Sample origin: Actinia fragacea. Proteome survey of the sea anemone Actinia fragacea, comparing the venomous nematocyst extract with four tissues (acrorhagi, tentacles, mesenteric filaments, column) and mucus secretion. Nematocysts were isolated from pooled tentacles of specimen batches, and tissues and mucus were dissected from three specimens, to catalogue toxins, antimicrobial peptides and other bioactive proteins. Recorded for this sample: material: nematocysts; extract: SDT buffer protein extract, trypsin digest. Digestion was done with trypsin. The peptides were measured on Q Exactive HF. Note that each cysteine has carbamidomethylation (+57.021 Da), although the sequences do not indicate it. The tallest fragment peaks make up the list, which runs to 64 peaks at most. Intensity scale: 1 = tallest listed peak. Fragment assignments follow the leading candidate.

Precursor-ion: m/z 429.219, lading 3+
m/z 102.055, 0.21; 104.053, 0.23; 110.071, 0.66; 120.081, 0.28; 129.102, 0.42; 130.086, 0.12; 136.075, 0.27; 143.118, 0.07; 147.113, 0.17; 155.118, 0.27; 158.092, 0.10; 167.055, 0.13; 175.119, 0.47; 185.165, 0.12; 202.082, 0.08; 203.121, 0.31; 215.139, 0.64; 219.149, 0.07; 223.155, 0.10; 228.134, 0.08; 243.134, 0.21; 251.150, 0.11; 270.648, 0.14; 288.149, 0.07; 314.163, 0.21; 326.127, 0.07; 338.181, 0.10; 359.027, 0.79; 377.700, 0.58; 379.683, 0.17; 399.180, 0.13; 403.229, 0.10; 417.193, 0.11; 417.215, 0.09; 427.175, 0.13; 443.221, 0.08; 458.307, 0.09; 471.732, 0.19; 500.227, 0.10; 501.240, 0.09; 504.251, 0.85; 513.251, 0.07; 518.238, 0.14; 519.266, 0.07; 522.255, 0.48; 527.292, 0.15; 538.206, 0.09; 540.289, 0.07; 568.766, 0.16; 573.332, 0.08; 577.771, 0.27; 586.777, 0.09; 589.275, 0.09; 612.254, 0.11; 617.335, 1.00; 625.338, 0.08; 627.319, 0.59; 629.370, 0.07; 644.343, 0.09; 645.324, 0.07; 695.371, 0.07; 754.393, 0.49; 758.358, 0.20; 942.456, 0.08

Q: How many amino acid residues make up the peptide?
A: Residue count: 11.

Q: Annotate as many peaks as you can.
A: 102.06 = imm(E), 104.05 = imm(M), 110.07 = imm(H), 158.09 = y1-NH3, 175.12 = y1, 215.14 = a2, 223.16 = int(HL-CO), 243.13 = b2, 251.15 = int(HL), 326.13 = int(GMH), 338.18 = int(HLS), 377.70 = y6^2, 417.22 = y3, 427.18 = int(TGMH), 443.22 = y7^2, 471.73 = y8^2, 504.25 = y4, 513.25 = y9-H2O^2, 522.26 = y9^2, 577.77 = y10-H2O^2, 586.78 = y10^2, 617.34 = y5, 754.39 = y6, 942.46 = y8

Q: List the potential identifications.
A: LETGMHLSQNR (very likely)

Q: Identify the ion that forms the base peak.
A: The ion at m/z 617.335 is y5, corresponding to the last 5 residues (LSQNR), charge 1+.

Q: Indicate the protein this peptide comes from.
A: GRIP and coiled-coil domain-containing protein 2-like (LOC116301995, A0A6P8IJG5, Actinia tenebrosa), residues 1455 to 1465.

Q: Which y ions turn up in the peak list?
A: y1, y3, y4, y5, y6, y7, y8, y9 and y10.